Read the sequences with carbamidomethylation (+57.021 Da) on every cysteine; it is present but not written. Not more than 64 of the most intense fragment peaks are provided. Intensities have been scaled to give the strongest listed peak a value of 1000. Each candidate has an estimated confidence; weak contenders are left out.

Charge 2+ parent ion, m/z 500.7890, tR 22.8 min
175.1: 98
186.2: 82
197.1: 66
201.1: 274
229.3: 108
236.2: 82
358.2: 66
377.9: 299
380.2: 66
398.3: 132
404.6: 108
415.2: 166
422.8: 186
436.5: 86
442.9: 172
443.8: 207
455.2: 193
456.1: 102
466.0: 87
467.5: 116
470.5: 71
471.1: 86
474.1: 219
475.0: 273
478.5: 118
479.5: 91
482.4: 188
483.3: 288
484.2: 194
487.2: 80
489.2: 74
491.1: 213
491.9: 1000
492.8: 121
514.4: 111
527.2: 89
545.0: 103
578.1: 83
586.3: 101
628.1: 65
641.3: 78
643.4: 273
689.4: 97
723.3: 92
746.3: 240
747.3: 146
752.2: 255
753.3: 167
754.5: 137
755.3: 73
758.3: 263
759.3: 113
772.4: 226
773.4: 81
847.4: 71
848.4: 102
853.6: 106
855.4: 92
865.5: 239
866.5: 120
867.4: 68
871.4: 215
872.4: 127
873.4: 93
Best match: DLEEVK[Label:13C(6)]QK[Label:13C(6)] [99%]
Mods: a heavy SILAC label on K6 and a heavy SILAC label on K8; Chemical formula: C30[13C]12H73N11O16; Precursor error: -0.5 ppm; Explained intensity: 27%; Bonds covered: 5 of 7; Stretches of unproven order: D1-L2, K6-Q7
Assignments: 201.1 -> a2, 229.3 -> b2, 358.2 -> b3, 415.2 -> y3, 487.2 -> b4, 491.9 -> precursor-H2O^2, 514.4 -> y4, 586.3 -> b5, 643.4 -> y5, 772.4 -> y6, 773.4 -> y6 iso1, 848.4 -> b7

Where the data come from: Source organism: Mus musculus. Recorded for this sample: treatment: pulsed SILAC heavy lysine diet. Enzyme used for proteolysis: trypsin. Acquired with CID fragmentation. Fragment tolerance: 0.5 m/z.